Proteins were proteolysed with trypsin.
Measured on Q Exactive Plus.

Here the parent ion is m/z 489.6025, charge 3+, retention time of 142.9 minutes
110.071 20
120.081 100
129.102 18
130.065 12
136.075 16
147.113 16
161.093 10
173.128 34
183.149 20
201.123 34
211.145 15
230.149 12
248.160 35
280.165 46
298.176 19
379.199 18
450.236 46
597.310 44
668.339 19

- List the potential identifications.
  LSPLSISTAFAMTK (prob. 0.99)

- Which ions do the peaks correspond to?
  120.081 immonium F
280.165 b3-H2O
450.236 y4
597.310 y5
248.160 y2
173.128 a2
201.123 b2
183.149 int(PL-CO)
298.176 b3
668.339 y6
379.199 y3
129.102 y1-H2O
147.113 y1
211.145 int(PL)
230.149 y2-H2O

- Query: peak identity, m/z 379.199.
  For m/z 379.199, the assignment is y3: the last 3 residues (MTK), charge 1+.

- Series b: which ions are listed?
  b2 and b3.